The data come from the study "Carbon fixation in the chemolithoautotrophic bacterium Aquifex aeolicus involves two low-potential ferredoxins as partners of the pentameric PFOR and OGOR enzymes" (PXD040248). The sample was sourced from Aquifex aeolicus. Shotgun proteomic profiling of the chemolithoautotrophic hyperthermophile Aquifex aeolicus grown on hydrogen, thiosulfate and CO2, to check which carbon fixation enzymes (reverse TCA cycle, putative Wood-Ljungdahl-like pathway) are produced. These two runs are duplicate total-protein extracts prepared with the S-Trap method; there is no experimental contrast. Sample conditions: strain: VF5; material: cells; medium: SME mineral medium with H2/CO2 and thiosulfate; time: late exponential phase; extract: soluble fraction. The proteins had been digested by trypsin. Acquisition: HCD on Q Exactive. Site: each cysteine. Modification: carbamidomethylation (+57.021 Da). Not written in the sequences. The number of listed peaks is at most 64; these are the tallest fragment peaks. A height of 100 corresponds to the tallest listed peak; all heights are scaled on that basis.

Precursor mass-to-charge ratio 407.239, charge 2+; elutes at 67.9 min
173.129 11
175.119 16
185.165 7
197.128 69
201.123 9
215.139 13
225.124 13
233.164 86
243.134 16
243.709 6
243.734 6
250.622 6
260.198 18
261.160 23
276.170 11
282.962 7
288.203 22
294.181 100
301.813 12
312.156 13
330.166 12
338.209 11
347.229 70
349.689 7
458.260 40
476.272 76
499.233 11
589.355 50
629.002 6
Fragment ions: y3 +TVK = 347.229, y4 +E = 476.272, y5 +I = 589.355, b2 +[-17.0265]-QI = 225.124, b3 +I = 338.209, y4-H2O = 458.260, a2 = 197.128, internal-TV-CO = 173.129, internal-TV = 201.123, internal-IE-CO = 215.139, internal-IE = 243.134, internal-ETV-H2O = 312.156, internal-ETV = 330.166
What it could be:
* [-17.0265]-QIIETVK: fairly high
Modifications: cyclisation to pyroglutamate on the N-terminus; Chemical formula: C37H64N8O12; Bonds covered: 3 of 6; Taxon: Aquifex aeolicus; Measured neutral mass: 812.463 Da; Order not fixed by the main ion series: Q1-I2, T5-K7